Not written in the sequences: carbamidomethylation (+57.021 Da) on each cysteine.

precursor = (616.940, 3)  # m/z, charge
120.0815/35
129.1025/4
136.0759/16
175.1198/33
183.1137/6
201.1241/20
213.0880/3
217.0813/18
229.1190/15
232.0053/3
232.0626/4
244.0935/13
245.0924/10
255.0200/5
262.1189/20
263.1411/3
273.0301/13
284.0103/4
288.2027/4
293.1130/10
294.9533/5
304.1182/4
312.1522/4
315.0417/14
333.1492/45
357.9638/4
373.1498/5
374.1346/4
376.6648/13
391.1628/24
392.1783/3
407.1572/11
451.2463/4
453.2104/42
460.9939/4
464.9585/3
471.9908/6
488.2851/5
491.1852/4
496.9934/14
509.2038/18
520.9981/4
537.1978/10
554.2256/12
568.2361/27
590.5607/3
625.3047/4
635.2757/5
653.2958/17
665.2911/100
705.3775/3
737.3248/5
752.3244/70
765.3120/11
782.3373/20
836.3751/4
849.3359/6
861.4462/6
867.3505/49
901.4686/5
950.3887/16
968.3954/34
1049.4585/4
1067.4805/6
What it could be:
#1 FNEYVEVTDSPDYDR (very high)
Mods: none | Calculated mass: 1847.7850 Da | Intensity explained: 80% | Bonds covered: 12 of 14 | Source protein: Phosphatase and actin regulator 2 (PHACTR2, O75167) | Observed mass: 1847.798 Da
Fragment ions:
immonium F: 120.0815
immonium Y: 136.0759
y1: 175.1198
int. VT-H2O: 183.1137
int. VT: 201.1241
int. PD: 213.0880
int. TD: 217.0813
int. VE: 229.1190
int. NE: 244.0935
b2-NH3: 245.0924
b2: 262.1189
int. YV: 263.1411
int. EY: 293.1130
y5 2+: 333.1492
b3-H2O: 373.1498
b3-NH3: 374.1346
y6 2+: 376.6648
b3: 391.1628
int. NEY: 407.1572
y3: 453.2104
b4-NH3: 537.1978
b4: 554.2256
y4: 568.2361
b5: 653.2958
y5: 665.2911
y6: 752.3244
b6-NH3: 765.3120
b6: 782.3373
y7-H2O: 849.3359
y7: 867.3505
y8-H2O: 950.3887
y8: 968.3954
y9-H2O: 1049.4585

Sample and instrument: Species of origin: Homo sapiens. The proteins were cleaved with trypsin. Precursor fragmentation: HCD.